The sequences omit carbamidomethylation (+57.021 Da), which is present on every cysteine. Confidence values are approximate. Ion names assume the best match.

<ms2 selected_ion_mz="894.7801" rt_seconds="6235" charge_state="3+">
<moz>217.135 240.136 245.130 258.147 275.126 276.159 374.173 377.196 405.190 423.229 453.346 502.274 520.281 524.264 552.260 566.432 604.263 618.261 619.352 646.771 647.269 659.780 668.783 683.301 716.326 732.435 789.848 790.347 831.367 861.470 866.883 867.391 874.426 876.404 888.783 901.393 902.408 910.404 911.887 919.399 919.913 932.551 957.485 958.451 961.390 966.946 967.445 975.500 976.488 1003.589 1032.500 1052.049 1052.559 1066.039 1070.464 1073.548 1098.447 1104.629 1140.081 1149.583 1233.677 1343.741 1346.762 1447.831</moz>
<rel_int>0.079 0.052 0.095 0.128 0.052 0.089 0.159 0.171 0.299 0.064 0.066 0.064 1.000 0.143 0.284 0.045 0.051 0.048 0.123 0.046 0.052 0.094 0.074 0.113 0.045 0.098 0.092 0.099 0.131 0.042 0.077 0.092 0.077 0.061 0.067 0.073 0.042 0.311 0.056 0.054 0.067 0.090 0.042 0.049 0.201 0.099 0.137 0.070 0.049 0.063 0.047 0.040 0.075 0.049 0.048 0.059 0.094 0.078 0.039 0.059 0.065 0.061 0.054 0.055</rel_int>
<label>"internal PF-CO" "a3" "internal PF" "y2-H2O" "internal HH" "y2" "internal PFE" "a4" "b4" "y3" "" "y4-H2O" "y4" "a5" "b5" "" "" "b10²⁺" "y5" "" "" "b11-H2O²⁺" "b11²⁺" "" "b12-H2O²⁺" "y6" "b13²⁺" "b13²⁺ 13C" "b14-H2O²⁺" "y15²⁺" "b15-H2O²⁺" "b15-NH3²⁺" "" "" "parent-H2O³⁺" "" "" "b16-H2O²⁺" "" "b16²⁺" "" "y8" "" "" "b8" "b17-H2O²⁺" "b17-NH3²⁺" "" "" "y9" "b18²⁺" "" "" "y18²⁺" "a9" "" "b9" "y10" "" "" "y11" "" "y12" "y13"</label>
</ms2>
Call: IN(-nh3)GHFM(ox)FDHHTIETASILVPFEK 0.70

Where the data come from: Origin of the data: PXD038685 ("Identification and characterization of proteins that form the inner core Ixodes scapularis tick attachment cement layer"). Species listed for the study: Ixodes scapularis and Oryctolagus cuniculus. The peptides result from digestion with trypsin. Acquisition was done on Q Exactive HF.